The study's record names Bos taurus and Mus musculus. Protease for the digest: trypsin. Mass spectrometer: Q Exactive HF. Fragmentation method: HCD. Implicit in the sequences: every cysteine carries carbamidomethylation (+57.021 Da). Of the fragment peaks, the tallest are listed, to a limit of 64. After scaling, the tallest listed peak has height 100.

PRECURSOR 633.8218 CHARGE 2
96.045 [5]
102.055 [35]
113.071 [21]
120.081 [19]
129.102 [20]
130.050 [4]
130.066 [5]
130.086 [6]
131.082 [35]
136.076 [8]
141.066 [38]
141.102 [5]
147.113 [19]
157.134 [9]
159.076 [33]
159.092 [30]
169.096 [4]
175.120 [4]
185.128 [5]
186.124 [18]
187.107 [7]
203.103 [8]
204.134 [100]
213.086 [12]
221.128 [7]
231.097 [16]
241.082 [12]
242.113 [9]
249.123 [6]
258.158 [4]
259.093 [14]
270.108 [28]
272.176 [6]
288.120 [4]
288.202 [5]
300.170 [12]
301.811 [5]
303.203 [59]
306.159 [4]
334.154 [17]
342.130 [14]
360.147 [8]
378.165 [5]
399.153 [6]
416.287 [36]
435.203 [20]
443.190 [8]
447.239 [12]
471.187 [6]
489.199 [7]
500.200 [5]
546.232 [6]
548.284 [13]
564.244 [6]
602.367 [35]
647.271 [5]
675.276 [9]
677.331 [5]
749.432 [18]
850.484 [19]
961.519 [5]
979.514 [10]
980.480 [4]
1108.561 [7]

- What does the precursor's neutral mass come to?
  The expression (m/z − 1.00728) × 2 evaluates to 1265.629 Da.

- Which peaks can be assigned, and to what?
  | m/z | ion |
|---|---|
| 147.113 | y1 |
| 204.134 | y2 |
| 303.203 | y3 |
| 416.287 | y4 |
| 602.367 | y5 |
| 749.432 | y6 |
| 850.484 | y7 |
| 1108.561 | y9 |
| 159.076 | b2 |
| 288.120 | b3 |
| 129.102 | y1-H2O |
| 130.086 | y1-NH3 |
| 186.124 | y2-H2O |
| 187.107 | y2-NH3 |
| 961.519 | y8-H2O |
| 141.066 | b2-H2O |
| 270.108 | b3-H2O |
| 399.153 | b4-H2O |
| 500.200 | b5-H2O |
| 647.271 | b6-H2O |
| 131.082 | a2 |
| 203.103 | int. TE-CO |
| 213.086 | int. TE-H2O |
| 221.128 | int. TF-CO |
| 231.097 | int. TE |
| 241.082 | int. EE-H2O |
| 249.123 | int. TF |
| 259.093 | int. EE |
| 272.176 | int. WL-CO |
| 300.170 | int. WL |
| 306.159 | int. FW-CO |
| 334.154 | int. FW |
| 378.165 | int. ETF |
| 435.203 | int. TFW |
| 447.239 | int. FWL |
| 548.284 | int. TFWL |
| 564.244 | int. ETFW |
| 102.055 | immonium E |
| 120.081 | immonium F |
| 159.092 | immonium W |

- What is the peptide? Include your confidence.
  1) GTEETFWLVGK	0.99

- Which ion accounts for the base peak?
  Peak m/z 204.134 -> y2: the last 2 residues (GK), charge 1+.

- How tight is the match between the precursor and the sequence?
  The m/z should be 633.8219 in theory, so the error is -0.1 ppm.

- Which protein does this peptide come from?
  Retinal guanylyl cyclase 2 (GUCY2F, O02740, Bos taurus), residues 1053 to 1063 (not unique: other genes encoding it, 1).

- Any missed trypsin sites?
  None were missed.